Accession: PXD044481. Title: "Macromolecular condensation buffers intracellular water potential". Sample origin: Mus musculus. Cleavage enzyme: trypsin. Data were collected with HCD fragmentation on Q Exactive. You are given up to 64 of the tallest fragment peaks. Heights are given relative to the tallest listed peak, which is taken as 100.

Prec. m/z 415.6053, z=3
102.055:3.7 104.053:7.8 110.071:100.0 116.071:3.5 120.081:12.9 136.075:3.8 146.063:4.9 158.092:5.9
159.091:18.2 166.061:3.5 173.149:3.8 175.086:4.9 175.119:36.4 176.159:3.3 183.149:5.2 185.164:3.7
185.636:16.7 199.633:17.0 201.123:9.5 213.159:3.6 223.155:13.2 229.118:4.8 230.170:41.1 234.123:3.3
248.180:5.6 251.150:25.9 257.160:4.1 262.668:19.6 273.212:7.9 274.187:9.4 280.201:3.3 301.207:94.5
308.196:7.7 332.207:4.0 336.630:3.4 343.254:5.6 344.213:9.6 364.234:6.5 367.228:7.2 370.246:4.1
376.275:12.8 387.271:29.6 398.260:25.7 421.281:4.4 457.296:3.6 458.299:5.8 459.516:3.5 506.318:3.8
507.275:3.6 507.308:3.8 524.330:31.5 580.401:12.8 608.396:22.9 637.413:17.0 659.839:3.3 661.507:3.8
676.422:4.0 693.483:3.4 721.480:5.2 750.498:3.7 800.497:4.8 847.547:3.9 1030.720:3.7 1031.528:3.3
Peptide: [TMT6plex]-APPLLHLVR
How sure: 0.99
Close rivals: none in contention
Elemental formula: C56[13C]4H102N15[15N]O12
Mass error: -2.2 ppm
Intensity explained: 72%
Bonds covered: 8 of 8
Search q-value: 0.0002
Source protein: Tyrosine-protein phosphatase non-receptor type 5 (Ptpn5, P54830)
Organism: Mus musculus
Order not shown by the fragments: none
Ions assigned:
imm(H): 110.071
y1-NH3: 158.092
y1: 175.119
internal-LV-CO: 185.164
internal-LV: 213.159
internal-LH-CO: 223.155
intact tag: 230.170
internal-LH: 251.150
y2-NH3: 257.160
y4++: 262.668
a1: 273.212
y2: 274.187
b1: 301.207
internal-PPL: 308.196
internal-LLH: 364.234
y3-NH3: 370.246
y3: 387.271
b2: 398.260
internal-PPLL: 421.281
y4-H2O: 506.318
y4-NH3: 507.308
y4: 524.330
a4: 580.401
b4: 608.396
y5: 637.413
a5: 693.483
b5: 721.480
y6: 750.498
y7: 847.547